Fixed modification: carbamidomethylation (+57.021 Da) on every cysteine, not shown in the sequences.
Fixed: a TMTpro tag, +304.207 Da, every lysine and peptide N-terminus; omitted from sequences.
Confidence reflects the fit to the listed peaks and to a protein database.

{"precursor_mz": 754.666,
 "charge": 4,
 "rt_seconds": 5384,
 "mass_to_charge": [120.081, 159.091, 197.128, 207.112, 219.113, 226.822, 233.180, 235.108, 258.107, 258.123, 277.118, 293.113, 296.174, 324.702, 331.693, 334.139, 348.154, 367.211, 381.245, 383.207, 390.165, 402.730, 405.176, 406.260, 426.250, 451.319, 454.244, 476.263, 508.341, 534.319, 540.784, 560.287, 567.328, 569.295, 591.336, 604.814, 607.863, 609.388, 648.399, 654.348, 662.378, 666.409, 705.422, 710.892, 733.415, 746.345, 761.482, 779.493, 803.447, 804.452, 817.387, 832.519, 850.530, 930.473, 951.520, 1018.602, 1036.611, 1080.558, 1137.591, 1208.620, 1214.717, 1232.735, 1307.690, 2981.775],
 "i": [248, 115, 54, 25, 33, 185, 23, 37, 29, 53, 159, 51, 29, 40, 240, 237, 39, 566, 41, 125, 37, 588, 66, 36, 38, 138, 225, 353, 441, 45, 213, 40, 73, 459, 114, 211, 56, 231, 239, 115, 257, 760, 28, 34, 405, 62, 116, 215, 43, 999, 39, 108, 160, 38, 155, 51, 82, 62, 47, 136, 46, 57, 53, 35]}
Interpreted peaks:
y1 451.32
y2 508.34
y3 609.39
y4 666.41
y5 779.49
y6 850.53
y7 1036.61
y9 1232.74
b1 406.26
b2 534.32
b3 591.34
b4 662.38
b5 733.42
b6 804.45
b7 951.52
b8 1080.56
b9 1137.59
b10 1208.62
b11 1307.69
y4-H2O 648.40
y4-H2O^2 324.70
y5-H2O 761.48
y5-H2O^2 381.25
y6-H2O 832.52
y7-H2O 1018.60
y9-H2O 1214.72
y9-H2O^2 607.86
a5 705.42
PV internal 197.13
AY-CO internal 207.11
AF internal 219.11
AY internal 235.11
EGA internal 258.11
WA internal 258.12
FE internal 277.12
YE internal 293.11
FEG internal 334.14
AFE internal 348.15
PVW internal 383.21
YEP internal 390.17
AFEG internal 405.18
PVWA internal 454.24
PVWAI internal 567.33
immonium F 120.08
immonium W 159.09
Candidate: TQGAAAFEGAVIAYEPVWAIGTGK (prob. 99%)
Mods: only the fixed ones | Calculated mass: 3014.6363 Da | Matched intensity: 67% | Order not shown by the fragments: I12-E15, P16-V17

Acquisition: enzyme=trypsin. Measurements were performed with Orbitrap Fusion Lumos as the instrument.